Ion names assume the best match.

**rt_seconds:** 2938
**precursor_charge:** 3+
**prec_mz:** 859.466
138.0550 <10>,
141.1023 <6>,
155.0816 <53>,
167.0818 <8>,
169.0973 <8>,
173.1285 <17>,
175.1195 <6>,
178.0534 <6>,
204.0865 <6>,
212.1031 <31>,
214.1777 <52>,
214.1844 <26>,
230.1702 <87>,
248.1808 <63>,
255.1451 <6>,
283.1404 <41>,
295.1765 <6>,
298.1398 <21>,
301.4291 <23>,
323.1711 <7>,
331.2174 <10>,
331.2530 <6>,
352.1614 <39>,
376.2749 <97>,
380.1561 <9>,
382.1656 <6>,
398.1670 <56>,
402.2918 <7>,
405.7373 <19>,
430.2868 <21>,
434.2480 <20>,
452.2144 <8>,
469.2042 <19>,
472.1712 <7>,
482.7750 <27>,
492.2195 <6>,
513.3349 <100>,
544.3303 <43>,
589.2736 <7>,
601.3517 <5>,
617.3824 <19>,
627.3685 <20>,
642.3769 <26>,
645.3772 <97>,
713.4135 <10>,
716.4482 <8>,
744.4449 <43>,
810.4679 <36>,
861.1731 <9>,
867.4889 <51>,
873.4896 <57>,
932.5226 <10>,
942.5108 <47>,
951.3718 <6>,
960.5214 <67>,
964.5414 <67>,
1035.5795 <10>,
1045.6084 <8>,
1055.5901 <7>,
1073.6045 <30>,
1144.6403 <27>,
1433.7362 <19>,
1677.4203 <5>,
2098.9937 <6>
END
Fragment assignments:
376.27: y1
513.33: y2
642.38: y3
713.41: y4
810.47: y5
405.74: y5++
867.49: y6
434.25: y6++
964.54: y7
482.78: y7++
1035.58: y8
331.22: b1
430.29: b2
544.33: b3
645.38: b4
744.44: b5
873.49: b6
960.52: b7
1073.60: b8
1144.64: b9
627.37: b4-H2O
942.51: b7-H2O
1055.59: b8-H2O
402.29: a2
617.38: a4
716.45: a5
932.52: a7
1045.61: a8
141.10: int(AP-CO)
155.08: int(PG)
169.10: int(AP)
212.10: int(PGG)
283.14: int(APGG)
298.14: int(PAE)
323.17: int(APGP)
398.17: int(PGGAD)
452.21: int(PGPAE)
469.20: int(PGGADA)
589.27: int(PGPAEH)
230.17: cleaved tag
Best match: (tmt)-TVNTVESLAPGGADAPGPAEHK(tmt)
Conf.: very strong, 99%
Matched intensity: 79%
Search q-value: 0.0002
Protein match: OTU domain-containing protein 7A (Otud7a, Q8R554)
Taxon: Mus musculus
Measured neutral mass: 2575.376 Da

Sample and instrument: The sample analysed here came from Mus musculus. Sample conditions: run type: fraction series; material: hippocampus; time: 12 months of age; extract: RIPA-insoluble fraction (8 M urea, 2% SDS); tmt mix: wild type and N40K transgenic; fraction: 35. Proteins were proteolysed with trypsin. The fragmentation method was HCD, and the measurements were made on Q Exactive HF.